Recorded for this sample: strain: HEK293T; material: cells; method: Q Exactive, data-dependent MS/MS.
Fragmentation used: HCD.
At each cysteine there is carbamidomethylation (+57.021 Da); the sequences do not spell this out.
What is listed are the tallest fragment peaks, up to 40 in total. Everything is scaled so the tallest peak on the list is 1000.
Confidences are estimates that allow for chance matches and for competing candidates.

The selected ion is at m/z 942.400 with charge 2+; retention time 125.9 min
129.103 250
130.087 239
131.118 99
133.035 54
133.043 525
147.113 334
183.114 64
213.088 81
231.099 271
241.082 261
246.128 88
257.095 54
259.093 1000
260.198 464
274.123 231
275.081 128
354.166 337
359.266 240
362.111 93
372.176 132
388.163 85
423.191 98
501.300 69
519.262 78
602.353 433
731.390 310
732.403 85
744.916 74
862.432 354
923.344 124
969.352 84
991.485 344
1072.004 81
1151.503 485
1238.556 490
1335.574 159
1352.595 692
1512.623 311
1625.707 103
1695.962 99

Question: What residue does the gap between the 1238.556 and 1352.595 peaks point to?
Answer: The step is 114.039; asparagine (N) has residue mass 114.043 and matches it.

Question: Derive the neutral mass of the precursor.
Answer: Using (m/z − 1.00728) × 2, the mass is 1882.785 Da.

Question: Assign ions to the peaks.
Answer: 147.113 y1 +K, 260.198 y2 +L, 359.266 y3 +V, 602.353 y5 +NE, 731.390 y6 +E, 862.432 y7 +M, 991.485 y8 +E, 1151.503 y9 +C, 1238.556 y10 +S, 1352.595 y11 +N, 1512.623 y12 +C, 1625.707 y13 +L, 259.093 b2 +EE, 372.176 b3 +L, 129.103 y1-H2O, 130.087 y1-NH3, 1335.574 y11-NH3, 241.082 b2-H2O, 354.166 b3-H2O, 231.099 a2, 246.128 int. LC-CO, 274.123 int. LC, 275.081 int. CN, 362.111 int. CNS, 133.043 immonium C(cam)

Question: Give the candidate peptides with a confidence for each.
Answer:
1. EELCNSCEMENEVLK (prob. 0.99)

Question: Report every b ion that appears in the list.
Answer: b2 and b3.